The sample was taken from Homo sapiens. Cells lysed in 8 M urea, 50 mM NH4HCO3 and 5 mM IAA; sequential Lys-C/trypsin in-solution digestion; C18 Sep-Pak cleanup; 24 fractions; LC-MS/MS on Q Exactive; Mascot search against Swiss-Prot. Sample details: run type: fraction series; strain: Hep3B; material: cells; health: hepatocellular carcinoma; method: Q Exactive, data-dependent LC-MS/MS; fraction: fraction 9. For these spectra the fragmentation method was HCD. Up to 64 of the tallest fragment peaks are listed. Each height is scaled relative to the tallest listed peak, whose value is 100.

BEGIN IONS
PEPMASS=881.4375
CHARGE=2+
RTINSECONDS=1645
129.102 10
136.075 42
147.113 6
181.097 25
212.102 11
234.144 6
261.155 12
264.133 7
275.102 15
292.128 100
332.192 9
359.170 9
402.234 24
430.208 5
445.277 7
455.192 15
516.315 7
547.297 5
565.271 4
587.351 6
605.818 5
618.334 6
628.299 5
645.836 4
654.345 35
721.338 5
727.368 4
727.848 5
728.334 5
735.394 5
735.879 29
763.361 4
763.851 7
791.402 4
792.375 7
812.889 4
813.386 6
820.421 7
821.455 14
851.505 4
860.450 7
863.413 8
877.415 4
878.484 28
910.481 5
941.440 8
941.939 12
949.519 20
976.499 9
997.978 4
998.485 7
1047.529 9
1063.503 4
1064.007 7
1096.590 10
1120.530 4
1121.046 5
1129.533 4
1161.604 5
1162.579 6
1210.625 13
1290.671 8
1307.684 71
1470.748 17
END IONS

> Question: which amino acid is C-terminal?
Lysine [K].

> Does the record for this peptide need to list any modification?
No reportable modification.

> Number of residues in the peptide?
Residues: 16.

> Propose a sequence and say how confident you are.
YQYPNFAGPHAALANK - 99%

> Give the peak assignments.
y1 +K: 147.11
y2 +N: 261.16
y3 +A: 332.19
y4 +L: 445.28
y5 +A: 516.32
y6 +A: 587.35
y8 +PH: 821.46
y9 +G: 878.48
y10 +A: 949.52
y11 +F: 1096.59
y12 +N: 1210.63
y12²⁺: 605.82
y13 +P: 1307.68
y13²⁺: 654.35
y14 +Y: 1470.75
y14²⁺: 735.88
b2 +YQ: 292.13
b3 +Y: 455.19
y1-H2O: 129.10
y13-NH3²⁺: 645.84
y14-NH3²⁺: 727.37
b2-NH3: 275.10
a2: 264.13
int PN: 212.10
int PNF: 359.17
int PNFA: 430.21
immonium Y: 136.08